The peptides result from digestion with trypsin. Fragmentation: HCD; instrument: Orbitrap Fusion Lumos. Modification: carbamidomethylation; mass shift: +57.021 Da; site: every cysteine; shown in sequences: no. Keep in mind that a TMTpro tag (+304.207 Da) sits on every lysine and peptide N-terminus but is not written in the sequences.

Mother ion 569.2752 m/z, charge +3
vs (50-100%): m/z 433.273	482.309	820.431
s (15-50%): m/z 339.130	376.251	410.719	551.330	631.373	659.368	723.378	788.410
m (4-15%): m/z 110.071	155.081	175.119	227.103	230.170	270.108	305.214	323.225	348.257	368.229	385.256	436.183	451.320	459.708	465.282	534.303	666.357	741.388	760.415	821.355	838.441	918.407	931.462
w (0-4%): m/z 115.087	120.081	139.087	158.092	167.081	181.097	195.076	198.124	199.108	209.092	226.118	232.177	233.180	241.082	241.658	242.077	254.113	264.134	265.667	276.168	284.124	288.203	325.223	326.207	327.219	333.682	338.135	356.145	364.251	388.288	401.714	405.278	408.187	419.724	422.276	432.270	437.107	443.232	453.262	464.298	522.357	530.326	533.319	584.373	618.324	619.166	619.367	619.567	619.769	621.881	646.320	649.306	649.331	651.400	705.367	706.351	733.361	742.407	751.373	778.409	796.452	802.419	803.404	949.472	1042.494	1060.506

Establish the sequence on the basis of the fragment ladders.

The precursor, m/z 569.2752 with charge state 3+, has neutral mass 1704.804 Da.

The y series is read from the C-terminus and starts from water plus a proton (19.018):
y1 175.119: +156.101 = R
y2 288.203: +113.084 = L/I
y3 385.256: +97.053 = P
y4 482.309: +97.053 = P
y5 649.306: +166.997 = S(+79.97)
y7 821.355: +172.049 = tentatively D + G, order unknown
y8 918.407: +97.052 = P
Final y -> MH+: 787.40 = an unresolved gap

Series: b; read from: N-terminus; start: a proton (1.007):
b1 376.251: +375.244 = A with the terminal +304.21
b2 433.273: +57.022 = G
b3 530.326: +97.053 = P
b4 659.368: +129.042 = E
b5 788.410: +129.042 = E

Partial sequence: AGPEEP{172.049}S[+79.9663]PPLR. L is written for L/I.

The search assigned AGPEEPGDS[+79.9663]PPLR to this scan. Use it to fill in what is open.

- GD: calculated 172.048, observed 172.049
The peptide's calculated mass is 1704.804 Da.

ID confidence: 99%
Explained peaks:
  155.081 GP internal
  158.092 y1-NH3
  175.119 y1
  199.108 PE-CO internal
  209.092 PE-H2O internal
  227.103 PE internal
  241.658 y4^2
  270.108 PGD internal
  276.168 y5-H3PO4^2
  284.124 GPE internal
  288.203 y2
  305.214 tag ion
  333.682 y6-H3PO4^2
  338.135 PEE-H2O internal
  348.257 a1
  356.145 PEE internal
  368.229 y3-NH3
  376.251 b1
  385.256 y3
  405.278 a2
  410.719 y8-H3PO4^2
  433.273 b2
  437.107 PGDS[+79.9663] internal
  459.708 y8^2
  464.298 y4-H2O
  465.282 y4-NH3
  482.309 y4
  530.326 b3
  551.330 y5-H3PO4
  631.373 a4
  649.306 y5
  659.368 b4
  666.357 y6-H3PO4
  723.378 y7-H3PO4
  760.415 a5
  788.410 b5
  820.431 y8-H3PO4
  821.355 y7
  918.407 y8
  949.472 y9-H3PO4